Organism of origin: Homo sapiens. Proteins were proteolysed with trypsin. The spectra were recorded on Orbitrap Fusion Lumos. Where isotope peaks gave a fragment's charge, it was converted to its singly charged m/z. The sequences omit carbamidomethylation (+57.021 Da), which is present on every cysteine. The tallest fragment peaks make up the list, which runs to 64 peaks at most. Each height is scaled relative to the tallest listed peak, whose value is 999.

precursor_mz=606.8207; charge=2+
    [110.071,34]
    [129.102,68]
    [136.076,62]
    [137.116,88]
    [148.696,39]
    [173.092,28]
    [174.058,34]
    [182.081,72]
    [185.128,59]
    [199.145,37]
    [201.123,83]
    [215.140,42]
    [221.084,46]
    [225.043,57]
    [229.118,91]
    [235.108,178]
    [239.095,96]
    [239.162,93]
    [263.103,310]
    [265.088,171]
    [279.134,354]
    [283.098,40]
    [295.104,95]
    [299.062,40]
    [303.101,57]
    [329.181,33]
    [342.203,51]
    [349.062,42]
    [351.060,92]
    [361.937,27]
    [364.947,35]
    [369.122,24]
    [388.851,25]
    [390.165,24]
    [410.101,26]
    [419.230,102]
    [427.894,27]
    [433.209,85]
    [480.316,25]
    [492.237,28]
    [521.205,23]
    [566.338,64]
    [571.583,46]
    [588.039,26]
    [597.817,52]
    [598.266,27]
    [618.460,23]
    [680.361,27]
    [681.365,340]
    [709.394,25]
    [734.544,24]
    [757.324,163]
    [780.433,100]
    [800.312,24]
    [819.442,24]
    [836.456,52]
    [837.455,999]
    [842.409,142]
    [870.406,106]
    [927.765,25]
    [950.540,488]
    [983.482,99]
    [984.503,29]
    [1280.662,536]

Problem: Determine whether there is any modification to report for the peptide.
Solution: Yes. Modification list: a heavy SILAC label on K10 and a heavy SILAC label on R11.

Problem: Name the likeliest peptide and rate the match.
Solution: DFIGVDSTGK[Label:13C(6)15N(2)]R[Label:13C(6)15N(4)]
Confidence in the match: high, 99%
Lower-ranked matches: none

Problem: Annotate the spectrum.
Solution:
185.128: y1
235.108: a2
263.103: b2
419.230: y8^2
433.209: b4
566.338: y5
597.817: parent-H2O^2
681.365: y6
780.433: y7
819.442: y8-H2O
837.455: y8
950.540: y9

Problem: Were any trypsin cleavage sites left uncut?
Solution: None present.

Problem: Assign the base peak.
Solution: What appears at m/z 837.455 is y8, namely the last 8 residues (GVDSTGKR), charge 1+.

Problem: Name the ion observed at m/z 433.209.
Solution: The ion b4 gives the peak at m/z 433.209; it corresponds to the first 4 residues (DFIG), charge 1+.

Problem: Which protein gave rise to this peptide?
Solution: Translation initiation factor eIF2B subunit gamma (EIF2B3, Q9NR50), residues 156 to 166.